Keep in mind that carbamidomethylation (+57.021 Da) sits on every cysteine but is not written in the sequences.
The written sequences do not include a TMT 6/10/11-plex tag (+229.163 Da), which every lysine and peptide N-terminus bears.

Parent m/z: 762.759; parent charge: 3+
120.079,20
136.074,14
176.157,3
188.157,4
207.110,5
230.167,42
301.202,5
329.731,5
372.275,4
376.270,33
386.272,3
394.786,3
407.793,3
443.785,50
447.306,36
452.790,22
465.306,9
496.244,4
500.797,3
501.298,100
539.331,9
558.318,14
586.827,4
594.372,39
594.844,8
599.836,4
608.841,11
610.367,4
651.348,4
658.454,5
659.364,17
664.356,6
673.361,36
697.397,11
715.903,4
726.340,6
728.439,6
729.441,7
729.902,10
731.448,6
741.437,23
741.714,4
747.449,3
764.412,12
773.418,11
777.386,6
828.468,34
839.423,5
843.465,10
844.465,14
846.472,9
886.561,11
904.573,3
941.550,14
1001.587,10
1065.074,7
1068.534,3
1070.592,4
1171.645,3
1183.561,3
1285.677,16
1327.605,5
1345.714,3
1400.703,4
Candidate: AKLDN(deam)NTELSFFAK
Match probability: 99%
Modifications: deamidation on N5
Chemical formula: C96[13C]12H171N20[15N]3O30
Neutral mass: 2285.255 Da
Order taken from the database: none
Identified fragments:
m/z 120.079: F immonium
m/z 230.167: intact tag
m/z 301.202: b(1)
m/z 329.731: b(2)^2+
m/z 376.270: y(1)
m/z 386.272: b(3)^2+
m/z 443.785: b(4)^2+
m/z 447.306: y(2)
m/z 501.298: b(5)^2+
m/z 558.318: b(6)^2+
m/z 594.372: y(3)
m/z 599.836: b(7)-H2O^2+
m/z 608.841: b(7)^2+
m/z 658.454: b(2)
m/z 664.356: b(8)-H2O^2+
m/z 673.361: b(8)^2+
m/z 729.902: b(9)^2+
m/z 741.437: y(4)
m/z 764.412: b(10)-H2O^2+
m/z 773.418: b(10)^2+
m/z 828.468: y(5)
m/z 886.561: b(4)
m/z 941.550: y(6)
m/z 1001.587: b(5)
m/z 1070.592: y(7)
m/z 1171.645: y(8)
m/z 1285.677: y(9)
m/z 1345.714: b(8)
m/z 1400.703: y(10)

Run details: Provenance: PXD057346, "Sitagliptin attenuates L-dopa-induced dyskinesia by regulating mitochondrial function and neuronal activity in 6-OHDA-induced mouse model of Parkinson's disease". The origin of the sample is Mus musculus. Conditions of this sample: run type: fraction series; material: striatum; mixed conditions: vehicle + L-dopa and sitagliptin + L-dopa; fraction: fraction 09. The protease here was trypsin. Measured on Orbitrap Exploris 240 (HCD).